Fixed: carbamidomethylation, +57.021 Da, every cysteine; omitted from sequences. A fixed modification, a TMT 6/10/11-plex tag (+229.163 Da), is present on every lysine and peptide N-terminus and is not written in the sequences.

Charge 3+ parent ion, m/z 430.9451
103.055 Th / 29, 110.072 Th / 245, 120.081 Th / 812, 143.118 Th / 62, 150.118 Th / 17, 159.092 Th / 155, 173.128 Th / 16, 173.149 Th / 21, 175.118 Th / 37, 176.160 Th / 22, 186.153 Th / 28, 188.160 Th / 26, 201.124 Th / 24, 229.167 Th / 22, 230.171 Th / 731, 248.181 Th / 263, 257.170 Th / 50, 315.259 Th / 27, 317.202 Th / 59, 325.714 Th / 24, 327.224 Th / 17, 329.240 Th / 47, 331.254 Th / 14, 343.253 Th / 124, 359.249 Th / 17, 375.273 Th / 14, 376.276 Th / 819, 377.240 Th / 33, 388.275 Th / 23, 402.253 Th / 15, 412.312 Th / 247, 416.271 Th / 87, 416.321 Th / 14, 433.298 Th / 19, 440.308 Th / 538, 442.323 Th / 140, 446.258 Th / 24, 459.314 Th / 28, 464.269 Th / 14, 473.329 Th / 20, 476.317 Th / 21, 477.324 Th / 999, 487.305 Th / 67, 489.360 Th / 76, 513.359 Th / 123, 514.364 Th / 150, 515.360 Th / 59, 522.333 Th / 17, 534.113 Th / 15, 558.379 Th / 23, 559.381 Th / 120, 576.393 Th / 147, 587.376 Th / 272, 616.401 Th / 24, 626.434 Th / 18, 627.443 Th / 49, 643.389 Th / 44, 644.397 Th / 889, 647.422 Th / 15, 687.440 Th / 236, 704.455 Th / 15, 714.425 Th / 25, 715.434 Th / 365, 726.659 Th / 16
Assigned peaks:
  477.32 y2
  644.40 b4
  376.28 y1
  120.08 imm F
  230.17 tag ion
  440.31 b2
  715.43 b5
  587.38 b3
  412.31 a2
  687.44 a5
  576.39 y3
  559.38 a3
  459.31 y2-18
  616.40 a4
  201.12 VT internal
  558.38 y3-18
  359.25 y1-17
  327.22 b1
  173.13 VT-28 internal
  704.46 y5
Proposed sequence: PLFGAVTK
ID confidence: confident, 99%
PTMs: only the fixed ones
Elemental formula: C56[13C]8H105N11[15N]2O14
Monoisotopic mass: 1289.8113 Da
Precursor mass error: +1.7 ppm
Matched intensity: 73%
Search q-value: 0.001
From protein: Fibrillin-1 (FBN1, P35555)
Location: 673-680
Taxon: Homo sapiens

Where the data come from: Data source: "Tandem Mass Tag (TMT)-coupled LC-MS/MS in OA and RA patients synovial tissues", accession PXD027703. The specimen is from Homo sapiens. Conditions of this sample: run type: fraction series; material: synovial tissue; mixed groups: rheumatoid arthritis pools and osteoarthritis pools; extract: high pH reversed-phase peptide fraction. Enzymatic digestion was performed using trypsin. Which instrument and fragmentation? Q Exactive and HCD.